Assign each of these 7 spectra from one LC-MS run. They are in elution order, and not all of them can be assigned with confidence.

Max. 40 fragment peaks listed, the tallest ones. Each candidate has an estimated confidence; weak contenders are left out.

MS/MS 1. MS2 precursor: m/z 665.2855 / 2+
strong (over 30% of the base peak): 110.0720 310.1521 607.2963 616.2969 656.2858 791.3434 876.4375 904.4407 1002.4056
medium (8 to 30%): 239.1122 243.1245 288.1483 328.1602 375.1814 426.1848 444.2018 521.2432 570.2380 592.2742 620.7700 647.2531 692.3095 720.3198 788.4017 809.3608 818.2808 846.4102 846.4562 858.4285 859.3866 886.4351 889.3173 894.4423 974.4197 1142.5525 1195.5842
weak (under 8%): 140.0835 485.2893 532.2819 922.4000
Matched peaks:
110.0720	imm H
239.1122	int. HT
288.1483	b2
310.1521	y3-H2O
328.1602	y3
375.1814	b3
444.2018	b4-H3PO4
521.2432	b9-H3PO4 2+
570.2380	b9 2+
616.2969	p-H3PO4 2+
620.7700	b10 2+
656.2858	p-H2O 2+
720.3198	b6-H3PO4
788.4017	y7
791.3434	b7-H3PO4
818.2808	b6
889.3173	b7
904.4407	b8-H3PO4
974.4197	a8
1002.4056	b8
1142.5525	b10-H3PO4
What it could be:
- RMSS(ph)FEALHTA (fairly high, 90%)
- RMS(ph)SFEALHTA (very low, 10%)
Modifications: phosphorylation on S4; Calculated mass: 1328.5584 Da; Precursor mass error: -1.5 ppm; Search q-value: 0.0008

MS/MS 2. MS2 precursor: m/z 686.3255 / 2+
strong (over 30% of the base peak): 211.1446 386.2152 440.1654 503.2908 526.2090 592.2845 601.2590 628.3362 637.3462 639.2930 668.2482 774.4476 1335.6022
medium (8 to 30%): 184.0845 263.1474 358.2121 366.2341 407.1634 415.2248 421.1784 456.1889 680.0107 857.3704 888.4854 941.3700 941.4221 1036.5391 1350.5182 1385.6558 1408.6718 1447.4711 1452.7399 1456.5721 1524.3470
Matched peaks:
415.2248	b4
628.3362	b6
857.3704	y7
What it could be:
- TIEAVNSC(cam)SFSR isolated at M+1 (low, 45%)

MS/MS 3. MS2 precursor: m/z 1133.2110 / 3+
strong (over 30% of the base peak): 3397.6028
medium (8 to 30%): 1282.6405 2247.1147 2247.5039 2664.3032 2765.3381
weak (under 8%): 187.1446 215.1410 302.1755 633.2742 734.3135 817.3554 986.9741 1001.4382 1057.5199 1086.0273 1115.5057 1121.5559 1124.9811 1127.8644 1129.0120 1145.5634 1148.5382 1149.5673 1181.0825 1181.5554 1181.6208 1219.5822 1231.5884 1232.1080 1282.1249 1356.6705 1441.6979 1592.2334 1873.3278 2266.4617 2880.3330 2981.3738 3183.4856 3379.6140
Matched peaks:
187.1446	a2
215.1410	b2
302.1755	b3
633.2742	b6
734.3135	b7
817.3554	b8-H2O
986.9741	y17 2+
1145.5634	y20 2+
1148.5382	y9
1181.0825	y21 2+
1219.5822	y10
1231.5884	y22 2+
1282.1249	y23 2+
1356.6705	y11
1592.2334	y29 2+
2664.3032	y24
2765.3381	y25
2880.3330	y26
2981.3738	y27
3183.4856	y29
3397.6028	p
What it could be:
- TISDTDTTTTAM(ox)AVFEVVAAHAPNEEYIVER (fairly high, 90%)
Modifications: oxidation on M12; Calculated mass: 3396.6031 Da; Precursor mass error: +2.4 ppm; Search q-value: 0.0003

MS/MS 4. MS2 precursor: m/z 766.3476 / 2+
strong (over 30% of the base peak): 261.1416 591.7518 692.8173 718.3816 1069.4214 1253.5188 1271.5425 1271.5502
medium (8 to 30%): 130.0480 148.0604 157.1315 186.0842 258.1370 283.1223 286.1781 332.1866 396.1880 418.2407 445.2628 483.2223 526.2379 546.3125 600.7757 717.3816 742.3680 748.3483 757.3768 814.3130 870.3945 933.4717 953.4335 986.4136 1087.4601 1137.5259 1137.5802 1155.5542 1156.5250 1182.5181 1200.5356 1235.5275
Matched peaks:
130.0480	y1-H2O
148.0604	y1
261.1416	y2
286.1781	int. ATL
332.1866	y3
445.2628	y4
546.3125	y5
814.3130	b8
933.4717	y9
1069.4214	b11-H2O
1182.5181	b12-H2O
1200.5356	b12
1253.5188	b13-H2O
1271.5502	b13
What it could be:
- SSSGLS(ph)SQTATLALE (low, 45%)
- SSSGLSS(ph)QTATLALE (very low, 25%)
- SSS(ph)GLSSQTATLALE (very low, 10%)
- SSSGLSSQT(ph)ATLALE (very low, 5%)

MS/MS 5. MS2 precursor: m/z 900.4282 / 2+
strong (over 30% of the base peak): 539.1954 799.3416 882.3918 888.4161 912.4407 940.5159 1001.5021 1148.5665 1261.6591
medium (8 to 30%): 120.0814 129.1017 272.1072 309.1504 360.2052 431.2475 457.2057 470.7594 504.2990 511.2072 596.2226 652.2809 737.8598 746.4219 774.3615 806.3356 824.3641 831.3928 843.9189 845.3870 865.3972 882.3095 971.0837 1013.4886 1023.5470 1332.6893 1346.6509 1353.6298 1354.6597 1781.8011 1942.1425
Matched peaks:
120.0814	imm F
360.2052	y4
539.1954	b5
652.2809	b6
774.3615	y8
799.3416	b7
888.4161	y9
912.4407	b8
1001.5021	y10
1148.5665	y11
1261.6591	y12
1332.6893	y13
What it could be:
- GKMC(triox)ALFINDLDAGAGR (very low, 35%)

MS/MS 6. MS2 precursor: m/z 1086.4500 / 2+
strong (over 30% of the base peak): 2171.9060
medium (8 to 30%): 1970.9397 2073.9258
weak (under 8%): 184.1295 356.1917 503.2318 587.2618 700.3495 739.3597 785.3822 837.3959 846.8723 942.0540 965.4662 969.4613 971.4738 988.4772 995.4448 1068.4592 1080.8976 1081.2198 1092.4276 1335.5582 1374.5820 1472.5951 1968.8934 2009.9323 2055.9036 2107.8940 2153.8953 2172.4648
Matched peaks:
356.1917	y3
503.2318	y4
587.2618	b6
700.3495	b7
739.3597	y6
965.4662	b9
1092.4276	y9
1374.5820	y12-H3PO4
1968.8934	b18-H3PO4
2171.9060	p
What it could be:
- HGGTAYIHQDGS(ph)EHVM(ox)HLS (fairly high, 90%)
Modifications: phosphorylation on S12 and oxidation on M16; Calculated mass: 2170.8892 Da; Precursor mass error: -1.7 ppm; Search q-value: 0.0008

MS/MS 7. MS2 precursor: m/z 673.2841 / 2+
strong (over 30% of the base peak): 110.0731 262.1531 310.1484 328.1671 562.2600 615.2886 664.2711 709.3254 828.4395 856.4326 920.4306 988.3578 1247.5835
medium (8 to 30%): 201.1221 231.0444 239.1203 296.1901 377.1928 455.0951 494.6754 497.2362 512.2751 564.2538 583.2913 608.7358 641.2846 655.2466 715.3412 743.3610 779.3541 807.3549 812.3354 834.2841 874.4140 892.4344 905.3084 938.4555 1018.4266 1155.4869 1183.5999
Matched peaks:
110.0731	imm H
310.1484	y3-H2O
328.1671	y3
512.2751	y5
664.2711	p-H2O 2+
807.3549	b7-H3PO4
834.2841	b6
905.3084	b7
920.4306	b8-H3PO4
1018.4266	b8
1155.4869	b9
What it could be:
- RM(ox)S(ph)SFEALHTA (very low, 20%)
- RM(ox)SS(ph)FEALHTA (very low, 15%)

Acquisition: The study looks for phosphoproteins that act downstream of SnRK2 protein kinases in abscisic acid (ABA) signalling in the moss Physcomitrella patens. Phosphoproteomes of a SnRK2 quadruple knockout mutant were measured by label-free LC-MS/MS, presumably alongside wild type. Phosphopeptide analysis by LC-MS/MS on a TripleTOF 5600; identification with Mascot and label-free quantification with Skyline. The sample: organism: Physcomitrella patens. For digestion, trypsin was used. Acquisition was done on TripleTOF 5600.